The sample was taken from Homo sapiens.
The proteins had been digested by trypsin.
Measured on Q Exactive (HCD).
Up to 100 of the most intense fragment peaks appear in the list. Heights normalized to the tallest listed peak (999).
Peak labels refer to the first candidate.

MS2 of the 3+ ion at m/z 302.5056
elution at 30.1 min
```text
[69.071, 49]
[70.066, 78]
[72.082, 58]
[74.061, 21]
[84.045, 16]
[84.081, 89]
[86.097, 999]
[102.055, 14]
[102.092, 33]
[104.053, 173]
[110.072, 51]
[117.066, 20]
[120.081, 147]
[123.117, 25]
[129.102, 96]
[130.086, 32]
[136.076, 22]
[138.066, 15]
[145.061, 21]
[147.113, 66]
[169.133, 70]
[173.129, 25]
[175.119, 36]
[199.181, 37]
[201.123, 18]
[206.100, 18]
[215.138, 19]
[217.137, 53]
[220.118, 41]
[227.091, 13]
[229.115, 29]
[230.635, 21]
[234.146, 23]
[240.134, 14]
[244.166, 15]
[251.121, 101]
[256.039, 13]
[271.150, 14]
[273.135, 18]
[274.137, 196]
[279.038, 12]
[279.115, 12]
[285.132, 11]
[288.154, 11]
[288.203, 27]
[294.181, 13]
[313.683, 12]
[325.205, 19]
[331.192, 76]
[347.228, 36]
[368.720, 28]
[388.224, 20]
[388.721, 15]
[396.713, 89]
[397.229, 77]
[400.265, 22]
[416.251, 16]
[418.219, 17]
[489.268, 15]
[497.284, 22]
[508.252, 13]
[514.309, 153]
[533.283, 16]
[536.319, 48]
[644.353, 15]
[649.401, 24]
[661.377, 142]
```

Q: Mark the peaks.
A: 147.113: y1 +K, 74.061: y1^2+, 244.166: y2 +P, 400.265: y3 +R, 514.309: y4 +N, 661.377: y5 +F, 331.192: y5^2+, 396.713: y6^2+ +M, 129.102: y1-H2O, 130.086: y1-NH3, 497.284: y4-NH3, 644.353: y5-NH3, 217.137: a2, 251.121: int MF-CO, 271.150: int NR, 279.115: int MF, 418.219: int FNR, 70.066: imm(P), 84.081: imm(K-NH3), 86.097: imm(L/I), 104.053: imm(M), 120.081: imm(F)

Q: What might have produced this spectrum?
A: IMFNRPK, probability 99%

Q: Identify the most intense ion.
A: The annotation at m/z 86.097 is imm(L/I), which stands for the immonium ion of leucine or isoleucine.

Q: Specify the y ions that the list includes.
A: y1, y2, y3, y4, y5 and y6.